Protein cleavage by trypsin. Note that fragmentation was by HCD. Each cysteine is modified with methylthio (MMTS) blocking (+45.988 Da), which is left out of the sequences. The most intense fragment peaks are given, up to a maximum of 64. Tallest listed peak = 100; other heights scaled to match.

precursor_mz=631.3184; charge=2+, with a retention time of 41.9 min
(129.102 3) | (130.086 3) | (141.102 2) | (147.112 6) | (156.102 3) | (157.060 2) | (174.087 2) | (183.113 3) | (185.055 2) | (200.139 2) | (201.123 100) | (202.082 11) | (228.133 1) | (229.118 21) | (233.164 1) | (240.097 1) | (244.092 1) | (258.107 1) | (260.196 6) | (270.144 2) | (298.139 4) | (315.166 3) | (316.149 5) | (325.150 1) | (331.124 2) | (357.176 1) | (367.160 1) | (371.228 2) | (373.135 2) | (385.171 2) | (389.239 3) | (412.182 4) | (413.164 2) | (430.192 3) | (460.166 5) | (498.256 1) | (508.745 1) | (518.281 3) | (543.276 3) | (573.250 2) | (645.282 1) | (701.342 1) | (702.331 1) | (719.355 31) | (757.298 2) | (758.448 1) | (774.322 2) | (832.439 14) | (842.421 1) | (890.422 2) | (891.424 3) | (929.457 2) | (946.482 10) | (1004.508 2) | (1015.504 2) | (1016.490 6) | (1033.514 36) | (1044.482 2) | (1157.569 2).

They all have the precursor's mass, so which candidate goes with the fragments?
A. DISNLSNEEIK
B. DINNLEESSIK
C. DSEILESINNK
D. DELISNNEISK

Option A: DISNLSNEEIK. Matched b and y ion counts: 12 for A, 4 for B, 1 for C and 1 for D.

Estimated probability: 99%
Peak assignments: {"a2": 201.12, "y9": 1033.51, "y6": 719.36, "b2": 229.12, "y7": 832.44, "int SN": 202.08, "y8": 946.48, "y9-NH3": 1016.49, "y1": 147.11, "y2": 260.20, "int SNEE": 460.17, "b3": 316.15, "b4-H2O": 412.18, "b3-H2O": 298.14, "y1-H2O": 129.10, "b4": 430.19, "y3": 389.24, "int ISN": 315.17, "y4": 518.28, "b5": 543.28, "y1-NH3": 130.09, "y9-H2O": 1015.50, "int NEE": 373.14, "y3-H2O": 371.23, "y8-NH3": 929.46, "int SNE": 331.12, "int NL-CO": 200.14, "b4-NH3": 413.16, "int SN-CO": 174.09, "int NE": 244.09, "int NL": 228.13, "y6-H2O": 701.34, "y6-NH3": 702.33, "y9-NH3^2": 508.75}